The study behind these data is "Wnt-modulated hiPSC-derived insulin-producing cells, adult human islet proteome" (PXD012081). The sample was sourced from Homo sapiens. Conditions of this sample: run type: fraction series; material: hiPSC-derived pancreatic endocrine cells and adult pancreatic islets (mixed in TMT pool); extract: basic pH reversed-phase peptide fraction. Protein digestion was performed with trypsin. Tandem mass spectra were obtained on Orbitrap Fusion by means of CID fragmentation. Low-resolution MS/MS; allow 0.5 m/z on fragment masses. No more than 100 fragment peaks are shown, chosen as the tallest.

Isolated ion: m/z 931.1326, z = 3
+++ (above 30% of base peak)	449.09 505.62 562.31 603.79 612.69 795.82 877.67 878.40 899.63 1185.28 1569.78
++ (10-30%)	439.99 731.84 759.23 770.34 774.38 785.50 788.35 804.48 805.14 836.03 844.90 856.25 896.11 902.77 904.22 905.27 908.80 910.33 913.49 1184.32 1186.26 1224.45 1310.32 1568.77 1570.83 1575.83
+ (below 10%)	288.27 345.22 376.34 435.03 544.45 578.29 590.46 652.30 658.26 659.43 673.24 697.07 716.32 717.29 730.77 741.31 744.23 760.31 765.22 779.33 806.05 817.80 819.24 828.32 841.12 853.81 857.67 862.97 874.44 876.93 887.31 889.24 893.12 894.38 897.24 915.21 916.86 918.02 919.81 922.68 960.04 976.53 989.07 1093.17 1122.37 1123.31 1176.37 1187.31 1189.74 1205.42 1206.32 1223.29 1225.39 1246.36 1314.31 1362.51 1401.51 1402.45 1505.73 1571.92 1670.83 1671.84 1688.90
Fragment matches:
* 345.22 = b1
* 449.09 = b6²⁺
* 505.62 = b7²⁺
* 544.45 = y8²⁺
* 612.69 = b9²⁺
* 658.26 = b4
* 741.31 = b5-H2O
* 759.23 = b5
* 760.31 = b5 isotope
* 804.48 = b13²⁺
* 878.40 = b6-H2O
* 902.77 = b15²⁺
* 1224.45 = y21²⁺
* 1568.77 = y13
Proposed peptides:
1) [TMT6plex]-DPSETHILTPASEPVFYQVM[Oxidation]ER (0.99)
Molecular formula: C121[13C]4H192N29[15N]O40S; Error: +0.8 ppm; Bond coverage: 9 of 21; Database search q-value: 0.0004; Protein match: Arylsulfatase L (ARSL, P51690); Neutral mass: 2790.376 Da; Order not shown by the fragments: P2-E4, L8-T9, P10-E13, F16-R22